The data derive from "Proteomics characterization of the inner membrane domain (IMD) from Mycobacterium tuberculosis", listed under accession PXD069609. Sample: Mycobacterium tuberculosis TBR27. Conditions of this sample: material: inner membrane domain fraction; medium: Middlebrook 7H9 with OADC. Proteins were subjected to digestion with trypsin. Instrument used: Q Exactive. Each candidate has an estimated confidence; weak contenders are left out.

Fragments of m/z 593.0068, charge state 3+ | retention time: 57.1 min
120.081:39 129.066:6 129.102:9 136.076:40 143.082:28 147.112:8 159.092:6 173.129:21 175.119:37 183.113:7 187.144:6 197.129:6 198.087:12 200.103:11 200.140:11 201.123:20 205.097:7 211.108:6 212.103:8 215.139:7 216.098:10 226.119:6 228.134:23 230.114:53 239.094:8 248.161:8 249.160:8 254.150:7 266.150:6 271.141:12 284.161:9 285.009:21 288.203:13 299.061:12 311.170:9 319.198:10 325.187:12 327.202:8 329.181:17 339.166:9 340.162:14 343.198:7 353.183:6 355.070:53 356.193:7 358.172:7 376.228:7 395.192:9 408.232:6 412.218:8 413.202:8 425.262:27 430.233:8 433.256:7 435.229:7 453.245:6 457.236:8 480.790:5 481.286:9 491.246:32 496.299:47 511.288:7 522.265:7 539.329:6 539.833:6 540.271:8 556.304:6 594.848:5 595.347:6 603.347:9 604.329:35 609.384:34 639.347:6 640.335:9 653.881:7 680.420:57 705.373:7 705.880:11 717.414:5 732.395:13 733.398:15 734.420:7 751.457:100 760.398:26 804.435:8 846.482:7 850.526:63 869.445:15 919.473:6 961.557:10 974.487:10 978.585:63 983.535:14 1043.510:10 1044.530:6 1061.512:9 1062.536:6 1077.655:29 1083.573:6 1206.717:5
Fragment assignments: 143.082 b2 | 173.129 int(SL-CO) | 175.119 y1 | 183.113 int(SL-H2O) | 187.144 int(LT-CO) | 197.129 int(LT-H2O) | 198.087 int(QS-H2O) | 200.103 int(AQ) | 200.140 int(QV-CO) | 201.123 int(SL) | 212.103 int(TQ-H2O) | 215.139 int(LT) | 216.098 int(QS) | 228.134 int(QV) | 230.114 int(TQ) | 271.141 b3 | 288.203 y2 | 311.170 int(QSL-H2O) | 325.187 int(LTQ-H2O) | 327.202 int(VQV) | 329.181 int(QSL) | 340.162 b4-H2O | 343.198 int(LTQ) | 356.193 int(QVQ) | 358.172 b4 | 408.232 y3-NH3 | 425.262 y3 | 430.233 int(QSLT) | 453.245 b5-H2O | 457.236 int(TQVQ) | 481.286 y9-NH3++ | 496.299 y4 | 539.329 y10++ | 539.833 y10++ iso1 | 594.848 y11-NH3++ | 595.347 y11-NH3++ iso1 | 609.384 y5 | 653.881 y12++ | 680.420 y6 | 751.457 y7 | 850.526 y8 | 961.557 y9-NH3 | 978.585 y9 | 1077.655 y10
Interpretation: AAQSLTQVQVAALAHIR (high, 99%)
Mass error: -1.1 ppm
Share of listed intensity explained: 57%
Protein: Putative antitoxin HigA2 (higA2, O53467)
Observed mass: 1775.999 Da
Looks chimeric with: YLRPTEVDSLIGDATK (3+), giving 147.112 y1 | 248.161 y2 | 319.198 y3 | 433.256 b3 | 491.246 y5 | 604.329 y6 | 717.414 y7 | 760.398 b6 | 804.435 y8 | 919.473 y9 | 974.487 b8 | 1061.512 b9